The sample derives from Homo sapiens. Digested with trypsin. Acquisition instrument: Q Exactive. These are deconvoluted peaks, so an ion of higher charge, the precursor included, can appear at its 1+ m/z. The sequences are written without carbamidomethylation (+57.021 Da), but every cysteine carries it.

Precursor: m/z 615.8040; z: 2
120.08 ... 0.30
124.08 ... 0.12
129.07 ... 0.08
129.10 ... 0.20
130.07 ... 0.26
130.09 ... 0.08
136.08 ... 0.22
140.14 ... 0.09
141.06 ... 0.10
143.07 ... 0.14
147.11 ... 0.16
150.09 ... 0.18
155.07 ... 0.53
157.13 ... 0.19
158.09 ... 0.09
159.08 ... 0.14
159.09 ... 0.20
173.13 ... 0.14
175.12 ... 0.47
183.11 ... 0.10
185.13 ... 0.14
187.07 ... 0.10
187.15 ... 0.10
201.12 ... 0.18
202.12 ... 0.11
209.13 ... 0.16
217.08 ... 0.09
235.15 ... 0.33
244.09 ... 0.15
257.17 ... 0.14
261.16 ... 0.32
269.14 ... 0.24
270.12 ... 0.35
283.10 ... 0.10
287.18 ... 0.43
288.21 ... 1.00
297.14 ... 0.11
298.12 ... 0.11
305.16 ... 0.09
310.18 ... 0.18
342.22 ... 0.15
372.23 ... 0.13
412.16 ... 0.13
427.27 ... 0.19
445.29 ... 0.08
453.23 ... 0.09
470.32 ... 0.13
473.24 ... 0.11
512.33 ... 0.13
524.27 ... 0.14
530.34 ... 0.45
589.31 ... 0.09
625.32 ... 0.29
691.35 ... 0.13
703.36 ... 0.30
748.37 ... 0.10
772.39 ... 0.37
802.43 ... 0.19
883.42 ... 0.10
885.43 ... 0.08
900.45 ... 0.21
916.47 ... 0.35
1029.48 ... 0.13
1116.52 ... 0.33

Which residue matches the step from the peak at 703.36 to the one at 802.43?
The observed gap, 99.07, agrees with the residue mass of valine (V), 99.07.

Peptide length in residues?
Length: 9 residues.

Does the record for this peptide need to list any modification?
No, nothing to report.

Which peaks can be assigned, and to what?
mz,ion
158.09,y1-NH3+
159.09,W immonium
175.12,y1+
288.21,y2+
297.14,b2-H2O+
298.12,b2-NH3+
412.16,b3-NH3+
589.31,y4+
703.36,y5+
802.43,y6+
916.47,y7+

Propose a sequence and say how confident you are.
- QWNVNWDIR	very strong